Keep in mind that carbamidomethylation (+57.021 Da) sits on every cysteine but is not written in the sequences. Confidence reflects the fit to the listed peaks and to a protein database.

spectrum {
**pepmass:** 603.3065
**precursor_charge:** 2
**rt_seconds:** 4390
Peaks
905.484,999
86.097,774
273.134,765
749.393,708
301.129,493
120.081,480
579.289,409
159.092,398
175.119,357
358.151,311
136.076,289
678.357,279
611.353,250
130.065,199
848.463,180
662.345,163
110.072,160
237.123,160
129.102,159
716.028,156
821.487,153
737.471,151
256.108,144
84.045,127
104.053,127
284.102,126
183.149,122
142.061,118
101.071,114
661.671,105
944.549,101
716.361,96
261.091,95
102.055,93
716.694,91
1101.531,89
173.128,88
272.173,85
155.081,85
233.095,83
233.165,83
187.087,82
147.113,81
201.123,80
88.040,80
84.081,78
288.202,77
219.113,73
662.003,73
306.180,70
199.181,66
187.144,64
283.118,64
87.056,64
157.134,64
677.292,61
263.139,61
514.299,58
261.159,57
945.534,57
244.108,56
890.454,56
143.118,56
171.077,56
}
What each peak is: 84.05 immonium E-H2O, 87.06 a1, 102.06 immonium E, 120.08 immonium F, 159.09 immonium W, 175.12 y1, 219.11 int AF, 244.11 int WG, 273.13 a2, 283.12 b2-H2O, 284.10 b2-NH3, 301.13 b2, 358.15 b3, 579.29 y5, 678.36 y6, 749.39 y7, 848.46 y8, 905.48 y9
Possible sequences:
1. NWGVAVGAFER 99%
Modifications: none
Molecular formula: C55H80N16O15
Error: -0.4 ppm
Intensity explained: 52%
Measured neutral mass: 1204.598 Da
Order taken from the database: N1-W2, G7-E10

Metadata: This one is from Methylocystis hydrogenophila. Sample conditions: strain: SC2; material: cells. Enzymatic digestion was performed using trypsin. Spectra from Q Exactive.